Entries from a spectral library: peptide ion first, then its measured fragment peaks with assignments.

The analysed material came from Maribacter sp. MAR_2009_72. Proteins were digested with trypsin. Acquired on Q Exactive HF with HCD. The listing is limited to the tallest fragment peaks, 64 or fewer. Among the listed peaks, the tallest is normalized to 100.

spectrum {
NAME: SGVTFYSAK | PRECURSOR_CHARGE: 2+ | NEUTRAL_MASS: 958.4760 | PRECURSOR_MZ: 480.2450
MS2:
72.08, 100.0 <imm V>
716.36, 32.1 <y6>
468.25, 17.2 <y4>
615.31, 15.8 <y5>
305.18, 13.8 <y3>
129.10, 13.2 <y1-H2O>
145.06, 12.0 <b2>
201.12, 9.5 <y2-NH3>
173.13, 9.4
147.11, 9.0 <y1>
249.12, 7.3 <int TF>
244.13, 7.2 <b3>
221.13, 6.6 <int TF-CO>
117.07, 6.5 <a2>
104.05, 5.6
218.15, 5.5 <y2>
110.07, 5.5
160.08, 5.2
84.08, 4.9 <imm K-NH3>
120.08, 4.7 <imm F>
86.10, 4.6
728.34, 4.5
136.08, 4.3 <imm Y>
304.09, 4.2
199.11, 3.9
427.72, 3.9 <y8-H2O++>
130.09, 3.8 <y1-NH3>
330.66, 3.5
523.26, 3.3
205.10, 3.2
381.15, 3.1
660.32, 3.0
345.18, 2.9 <b4>
322.19, 2.9
327.17, 2.8 <b4-H2O>
412.19, 2.8 <int TFY>
74.06, 2.6 <imm T>
471.24, 2.5 <parent-H2O++>
216.13, 2.4 <a3>
237.13, 2.2
498.87, 2.2
398.17, 2.0 <int FYS>
574.22, 2.0
79.59, 2.0
84.04, 1.9
175.12, 1.9
186.09, 1.9
136.06, 1.9
84.22, 1.8
118.54, 1.7
249.24, 1.7
115.67, 1.7
70.07, 1.7
72.09, 1.6
72.08, 1.2
}
How sure: near certain, 99%

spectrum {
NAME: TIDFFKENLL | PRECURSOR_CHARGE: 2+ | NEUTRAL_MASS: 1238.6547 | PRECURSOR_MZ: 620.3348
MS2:
187.14, 100.0 <a2>
86.10, 35.7 <imm L/I>
215.14, 15.6 <b2>
129.10, 9.9
330.17, 8.5 <b3>
120.08, 7.6 <imm F>
1025.53, 7.0 <y8>
136.08, 6.3
101.07, 6.1
132.10, 5.6 <y1>
616.37, 5.3 <y5>
894.44, 5.1
276.17, 5.1 <int FK>
263.10, 4.8 <int DF>
763.44, 4.7 <y6>
667.31, 4.5
781.35, 4.2
485.27, 4.1 <int KENL>
199.18, 3.7
201.12, 3.5 <int ID-CO>
995.48, 3.4 <b8>
910.50, 2.9 <y7>
143.12, 2.9
229.12, 2.9 <int ID>
235.11, 2.8 <int DF-CO>
142.12, 2.8
1008.51, 2.7 <y8-NH3>
649.30, 2.7
637.38, 2.7
866.44, 2.6
410.17, 2.5 <int DFF>
357.18, 2.5 <int ENL>
468.25, 2.3
632.34, 2.2
695.39, 1.9
930.51, 1.9
694.88, 1.8
183.15, 1.7
758.93, 1.6
304.09, 1.5
779.41, 1.5
244.09, 1.4 <int EN>
245.19, 1.4 <y2>
877.41, 1.4
849.41, 1.4
666.33, 1.4
477.23, 1.2 <b4>
615.31, 1.2
227.18, 1.2 <y2-H2O>
258.15, 1.2 <int KE>
169.13, 1.2
746.41, 1.2 <y6-NH3>
405.22, 1.2 <int FKE>
826.46, 1.2
538.26, 1.2 <int DFFK>
815.97, 1.1
147.11, 1.1
751.41, 1.1
228.13, 1.1 <int NL>
211.14, 1.1
183.11, 1.1
873.48, 1.1
393.14, 1.1
197.13, 1.1 <b2-H2O>
}
How sure: near certain, 98%

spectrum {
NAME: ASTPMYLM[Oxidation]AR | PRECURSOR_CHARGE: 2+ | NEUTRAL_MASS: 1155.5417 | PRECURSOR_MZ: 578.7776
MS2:
129.10, 100.0
699.40, 76.9
260.20, 40.9
147.11, 29.3
669.34, 28.5 <y5>
897.45, 27.3
86.10, 24.4 <imm L/I>
569.83, 23.7
449.22, 23.5 <y7++>
84.08, 21.6
440.21, 18.9
833.43, 18.6 <y7-CH4SO>
213.09, 18.5
159.11, 18.2
228.17, 14.0
605.34, 13.1 <y5-CH4SO>
130.09, 12.4
800.38, 12.3 <y6>
136.08, 11.5 <imm Y>
827.50, 11.5
242.11, 11.5 <b3-H2O>
201.11, 11.2
879.45, 10.8
312.15, 9.7
490.74, 9.5 <y8-H2O++>
84.04, 9.5
681.39, 8.8
229.10, 8.7
231.10, 8.6
568.31, 8.5
153.10, 8.2
506.27, 7.2 <y4>
458.74, 6.9
736.38, 6.4 <y6-CH4SO>
249.16, 6.2
187.11, 6.1
175.12, 5.5 <y1>
553.30, 4.7
801.39, 4.7
393.19, 4.6 <y3>
110.07, 4.5
417.22, 4.3 <y7-CH4SO++>
242.19, 4.3
185.09, 4.1
340.12, 4.0
753.85, 3.9
104.05, 3.9 <imm M>
414.25, 3.9
310.18, 3.9
602.35, 3.8
717.45, 3.8
560.82, 3.8
375.22, 3.7
173.13, 3.7
926.58, 3.7
203.10, 3.7
661.86, 3.5
185.16, 3.5
816.52, 3.4
422.20, 3.3
169.13, 3.2
352.21, 3.2
325.19, 3.2
171.11, 3.2
}
How sure: near certain, 99%

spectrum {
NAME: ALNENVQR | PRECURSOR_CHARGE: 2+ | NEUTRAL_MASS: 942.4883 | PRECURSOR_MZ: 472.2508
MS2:
157.13, 100.0 <a2>
86.10, 87.1 <imm L/I>
759.37, 36.9 <y6>
175.12, 31.7 <y1>
185.13, 29.1 <b2>
129.10, 22.4
84.08, 19.7
645.32, 19.0 <y5>
147.11, 16.8
516.28, 14.0 <y4>
110.07, 13.4
402.24, 12.4 <y3>
87.06, 11.7 <imm N>
303.18, 11.5 <y2>
454.26, 8.9
88.04, 8.8
130.09, 8.5
260.20, 8.1
228.13, 8.0 <int LN>
304.09, 7.8
213.37, 7.7
271.17, 7.6 <a3>
244.17, 6.7
742.35, 6.7 <y6-NH3>
239.12, 5.8
750.21, 5.2
244.09, 5.1 <int NE>
320.86, 5.1
303.48, 4.7
}
How sure: near certain, 99%

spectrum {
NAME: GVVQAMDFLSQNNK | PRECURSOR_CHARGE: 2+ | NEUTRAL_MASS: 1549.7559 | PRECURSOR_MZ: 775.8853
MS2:
590.29, 100.0 <y5>
1167.55, 96.9 <y10>
228.13, 84.7 <int VQ>
1096.51, 83.2 <y9>
965.47, 67.0 <y8>
129.10, 65.5 <a2>
272.17, 55.1
850.44, 54.7 <y7>
703.37, 44.0 <y6>
157.10, 42.0 <b2>
256.17, 36.1 <b3>
375.20, 33.6 <y3>
1278.58, 29.0 <y11-NH3>
299.17, 27.4 <int VQA>
211.14, 24.3
120.08, 23.9 <imm F>
639.30, 22.9 <y11-H2O++>
136.08, 22.2
117.10, 20.4
573.26, 20.2 <y5-NH3>
261.16, 18.2 <y2>
450.23, 18.2
339.17, 18.0
311.17, 17.9
1295.62, 17.6 <y11>
455.26, 17.1 <b5>
503.26, 17.0 <y4>
147.11, 15.7 <y1>
486.23, 15.3 <y4-NH3>
429.14, 15.1
356.19, 14.6
1046.53, 13.6
358.17, 13.5 <y3-NH3>
1150.53, 12.8 <y10-NH3>
200.10, 12.2 <int QA>
171.11, 12.2
270.18, 11.9
221.13, 11.8
824.49, 11.7
327.20, 11.6 <int VVQ>
1299.63, 11.1
175.12, 10.9
273.19, 10.9
410.24, 10.8
576.21, 10.5
833.42, 10.3 <y7-NH3>
485.25, 10.0 <y4-H2O>
110.07, 9.8
1079.48, 9.6 <y9-NH3>
211.11, 9.5
223.16, 9.3
130.09, 9.1 <y1-NH3>
216.10, 8.9 <int SQ>
844.44, 8.9
811.46, 8.8
428.15, 8.4
384.22, 8.3 <b4>
758.37, 8.2
556.24, 8.1
251.15, 7.7
757.38, 7.6
143.12, 7.5
845.43, 7.5
438.23, 7.3 <b5-NH3>
}
How sure: near certain, 99%

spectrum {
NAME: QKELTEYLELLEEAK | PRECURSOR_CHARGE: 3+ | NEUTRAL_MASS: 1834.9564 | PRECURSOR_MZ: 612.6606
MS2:
136.08, 100.0 <imm Y>
129.10, 73.8 <y1-H2O>
671.31, 41.6
594.29, 39.1
497.27, 35.7
833.49, 34.0
831.44, 33.4 <y7>
278.11, 29.5
175.12, 28.7
341.18, 26.2
589.32, 25.2 <y5>
147.11, 24.9 <y1>
595.28, 23.8
702.41, 23.1 <y6>
946.58, 20.9
244.16, 19.9
369.18, 18.9 <b3-NH3>
200.14, 18.7 <y2-H2O>
718.47, 18.2
272.17, 18.1
159.09, 17.7
201.12, 16.9 <y2-NH3>
226.12, 16.4
476.23, 16.3 <y4>
571.39, 16.2
243.13, 15.7
270.11, 15.4
173.13, 14.6
215.14, 14.2
440.20, 14.2
508.25, 13.8
169.13, 13.6
143.12, 13.2
458.31, 13.2
249.16, 13.0
218.15, 12.9 <y2>
130.09, 12.7 <y1-NH3>
892.45, 12.3 <b7>
898.45, 11.7
228.13, 11.6
329.18, 11.5 <y3-H2O>
197.13, 10.8
841.42, 10.8
600.34, 10.7 <b5>
944.52, 10.5 <y8>
233.09, 10.5
947.56, 10.2
361.18, 10.2
199.18, 10.2
235.11, 10.1
875.41, 9.9 <b7-NH3>
615.38, 9.7
487.25, 9.5
233.16, 9.1
479.26, 9.0
794.39, 8.9
171.11, 8.9
207.11, 8.7
703.40, 8.6
244.13, 8.6
187.14, 8.5
616.34, 8.5
899.43, 8.4
323.17, 8.4
}
How sure: near certain, 99%